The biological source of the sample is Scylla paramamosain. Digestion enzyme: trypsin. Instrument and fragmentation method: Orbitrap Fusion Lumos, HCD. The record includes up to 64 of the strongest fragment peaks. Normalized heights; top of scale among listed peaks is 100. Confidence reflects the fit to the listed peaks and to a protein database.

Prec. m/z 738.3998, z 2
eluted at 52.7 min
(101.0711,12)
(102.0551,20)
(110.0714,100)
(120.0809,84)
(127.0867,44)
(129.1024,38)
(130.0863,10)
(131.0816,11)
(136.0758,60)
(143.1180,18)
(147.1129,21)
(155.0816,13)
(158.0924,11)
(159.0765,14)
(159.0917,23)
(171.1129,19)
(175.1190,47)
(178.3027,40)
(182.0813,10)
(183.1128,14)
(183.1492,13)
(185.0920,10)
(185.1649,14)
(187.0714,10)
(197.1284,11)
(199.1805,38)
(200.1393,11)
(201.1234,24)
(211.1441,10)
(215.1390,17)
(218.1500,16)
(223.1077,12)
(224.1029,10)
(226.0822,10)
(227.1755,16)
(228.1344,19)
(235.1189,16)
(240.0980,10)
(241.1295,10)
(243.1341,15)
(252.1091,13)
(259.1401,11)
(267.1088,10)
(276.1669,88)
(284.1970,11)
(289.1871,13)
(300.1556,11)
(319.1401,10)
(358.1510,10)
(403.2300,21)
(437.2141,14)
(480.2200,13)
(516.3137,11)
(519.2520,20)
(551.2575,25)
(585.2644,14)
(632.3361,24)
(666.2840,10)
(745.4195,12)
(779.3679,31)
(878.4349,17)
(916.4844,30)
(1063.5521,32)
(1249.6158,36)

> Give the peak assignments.
y1 = 175.1190, y2 = 276.1669, y5 = 519.2520, y6 = 632.3361, y7 = 745.4195, y9 = 916.4844, y10 = 1063.5521, y12 = 1249.6158, b2 = 227.1755, b3 = 284.1970, y1-NH3 = 158.0924, y2-NH3 = 259.1401, a2 = 199.1805, internal LGE = 300.1556, internal FGN = 319.1401, immonium E = 102.0551, immonium F = 120.0809

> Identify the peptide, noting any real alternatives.
  ILGEFGNLIAGDTR (prob. 90%)

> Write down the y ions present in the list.
y1, y2, y5, y6, y7, y9, y10 and y12.

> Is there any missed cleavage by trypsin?
No.